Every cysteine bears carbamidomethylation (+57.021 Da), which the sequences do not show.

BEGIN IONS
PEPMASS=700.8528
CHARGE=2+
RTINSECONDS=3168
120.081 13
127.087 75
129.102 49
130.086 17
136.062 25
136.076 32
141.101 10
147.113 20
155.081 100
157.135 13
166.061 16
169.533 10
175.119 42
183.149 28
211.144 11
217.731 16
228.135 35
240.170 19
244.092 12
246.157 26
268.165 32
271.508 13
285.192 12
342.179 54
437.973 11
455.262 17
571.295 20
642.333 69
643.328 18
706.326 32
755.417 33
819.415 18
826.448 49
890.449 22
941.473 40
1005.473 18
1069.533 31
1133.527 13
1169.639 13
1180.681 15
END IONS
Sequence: GPLQDAIANM[Oxidation]AQR (prob. 99%)
Modifications: oxidation on M10 | Mass error: +2.3 ppm | Share of listed intensity explained: 56% | Bonds covered: 7 of 12 | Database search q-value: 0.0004 | From protein: Carbon-nitrogen hydrolase (PMI3637, B4EX36) | Location: 63-75 | Precursor neutral mass: 1399.691 Da | Order not shown by the fragments: G1-P2, A8-Q12
Explained peaks:
| m/z | ion |
|---|---|
| 127.087 | a2 |
| 155.081 | b2 |
| 175.119 | y1 |
| 240.170 | a3 |
| 268.165 | b3 |
| 571.295 | y5-CH4SO |
| 642.333 | y6-CH4SO |
| 706.326 | y6 |
| 755.417 | y7-CH4SO |
| 819.415 | y7 |
| 826.448 | y8-CH4SO |
| 890.449 | y8 |
| 941.473 | y9-CH4SO |
| 1005.473 | y9 |
| 1069.533 | y10-CH4SO |
| 1133.527 | y10 |

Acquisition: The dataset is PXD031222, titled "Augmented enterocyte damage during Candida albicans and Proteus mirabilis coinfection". The study covers Candida albicans and Proteus mirabilis HI4320. Sample details: strain: HI4320; medium: KBM cell culture medium; treatment: none (unconditioned medium); time: 5 h. The proteins were cleaved with trypsin. Source instrument: Q Exactive HF.